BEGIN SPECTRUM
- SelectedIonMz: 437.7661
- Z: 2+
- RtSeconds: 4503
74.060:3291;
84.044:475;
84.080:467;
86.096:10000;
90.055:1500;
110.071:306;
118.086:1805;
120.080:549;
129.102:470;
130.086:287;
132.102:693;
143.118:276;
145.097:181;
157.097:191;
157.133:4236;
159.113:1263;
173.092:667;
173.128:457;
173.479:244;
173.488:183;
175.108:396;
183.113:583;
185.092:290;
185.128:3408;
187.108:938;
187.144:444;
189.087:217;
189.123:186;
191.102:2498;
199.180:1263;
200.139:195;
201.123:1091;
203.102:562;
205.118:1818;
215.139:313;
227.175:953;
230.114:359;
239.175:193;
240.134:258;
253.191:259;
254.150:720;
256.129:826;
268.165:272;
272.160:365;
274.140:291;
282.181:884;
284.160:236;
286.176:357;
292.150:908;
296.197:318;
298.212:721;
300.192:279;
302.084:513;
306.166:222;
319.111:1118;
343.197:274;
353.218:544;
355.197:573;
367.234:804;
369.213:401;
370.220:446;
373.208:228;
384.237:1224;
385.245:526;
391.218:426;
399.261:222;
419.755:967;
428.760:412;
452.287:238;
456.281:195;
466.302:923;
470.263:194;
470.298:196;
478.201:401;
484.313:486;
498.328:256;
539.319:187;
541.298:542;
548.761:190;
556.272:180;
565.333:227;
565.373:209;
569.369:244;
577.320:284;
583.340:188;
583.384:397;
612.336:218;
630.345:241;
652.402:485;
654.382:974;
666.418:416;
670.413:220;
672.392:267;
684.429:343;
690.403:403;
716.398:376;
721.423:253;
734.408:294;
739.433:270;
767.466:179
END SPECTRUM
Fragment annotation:
74.060	immonium T
86.096	immonium L/I
118.086	y1
187.108	y2-18
199.180	a2
205.118	y2
227.175	b2
254.150	internal-LAS-18
268.165	internal-LAT-18
272.160	internal-LAS
286.176	internal-LAT
298.212	b3
306.166	y3
343.197	internal-ASLA
367.234	b4-18
373.208	internal-SLAT
385.245	b4
428.760	parent-18^2
498.328	b5
569.369	b6
577.320	y6
630.345	y7-18
652.402	b7-18
670.413	b7
739.433	b8-18
Potential peptides:
- ILASLATSV [0.99]
Molecular formula: C39H71N9O13
Theoretical neutral mass: 873.5171 Da
From protein: Gamma-tubulin complex component 2 (TUBGCP2, Q9BSJ2)
Residues the ladder does not order: none

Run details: organism=Homo sapiens. The sample: run type: fraction series; strain: SK-N-MC expressing HLA-A*02:01; material: cells; health: Ewing sarcoma; treatment: interferon gamma; dose: 100 IU/mL; time: 24 h; extract: HLA class I peptides (bb7.2 immunoprecipitation); fraction: 1. Protease: none. Acquisition details: instrument Orbitrap Fusion, fragmentation HCD.